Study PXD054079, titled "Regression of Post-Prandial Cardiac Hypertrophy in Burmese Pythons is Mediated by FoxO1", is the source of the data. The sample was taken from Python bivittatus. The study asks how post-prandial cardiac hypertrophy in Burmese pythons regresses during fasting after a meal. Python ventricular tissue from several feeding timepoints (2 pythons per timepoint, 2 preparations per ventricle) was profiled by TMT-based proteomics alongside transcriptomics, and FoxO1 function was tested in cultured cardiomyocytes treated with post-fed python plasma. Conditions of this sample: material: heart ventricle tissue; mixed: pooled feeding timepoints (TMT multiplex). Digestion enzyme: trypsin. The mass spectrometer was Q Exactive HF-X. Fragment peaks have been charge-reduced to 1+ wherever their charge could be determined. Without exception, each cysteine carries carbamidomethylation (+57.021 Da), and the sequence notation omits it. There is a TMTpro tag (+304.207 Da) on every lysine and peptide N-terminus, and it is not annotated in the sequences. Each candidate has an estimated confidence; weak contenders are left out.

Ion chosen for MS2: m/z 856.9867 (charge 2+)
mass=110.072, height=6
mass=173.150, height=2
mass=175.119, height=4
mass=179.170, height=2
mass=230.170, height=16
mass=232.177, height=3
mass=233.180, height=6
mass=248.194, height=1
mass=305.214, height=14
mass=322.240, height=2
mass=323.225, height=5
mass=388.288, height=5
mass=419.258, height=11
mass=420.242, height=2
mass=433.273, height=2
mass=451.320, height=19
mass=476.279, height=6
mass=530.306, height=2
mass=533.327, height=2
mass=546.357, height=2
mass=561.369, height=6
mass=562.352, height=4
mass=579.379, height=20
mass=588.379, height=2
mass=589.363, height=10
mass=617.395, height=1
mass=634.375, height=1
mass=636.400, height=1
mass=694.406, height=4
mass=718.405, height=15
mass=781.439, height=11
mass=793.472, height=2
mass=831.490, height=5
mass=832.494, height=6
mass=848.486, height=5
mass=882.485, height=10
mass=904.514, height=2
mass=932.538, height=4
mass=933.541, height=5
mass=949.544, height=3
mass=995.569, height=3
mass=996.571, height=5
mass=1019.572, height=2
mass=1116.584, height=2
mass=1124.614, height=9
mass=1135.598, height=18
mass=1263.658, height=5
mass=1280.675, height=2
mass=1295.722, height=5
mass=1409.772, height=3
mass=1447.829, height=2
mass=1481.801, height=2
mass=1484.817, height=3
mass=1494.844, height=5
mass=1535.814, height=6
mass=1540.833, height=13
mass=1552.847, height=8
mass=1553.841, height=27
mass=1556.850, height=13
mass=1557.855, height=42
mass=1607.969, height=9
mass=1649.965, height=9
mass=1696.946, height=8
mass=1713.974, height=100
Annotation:
- tag ion, 305.214
- b(1), 419.258
- y(1), 451.320
- b(2), 476.279
- a(3), 561.369
- y(2)-17, 562.352
- y(2), 579.379
- b(3), 589.363
- y(3), 694.406
- b(4), 718.405
- y(4), 781.439
- b(5), 831.490
- y(5), 882.485
- b(6), 932.538
- y(6), 995.569
- b(7), 1019.572
- b(8)-18, 1116.584
- y(7), 1124.614
Candidate: NGIELTSDQK
Estimated confidence: confident
Other candidates: none
Chemical formula: C61[13C]14H127N15[15N]4O25
Calculated monoisotopic mass: 1711.9602 Da
Mass error: -0.8 ppm
Explained intensity: 29%
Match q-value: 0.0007
Order not fixed by the main ion series: none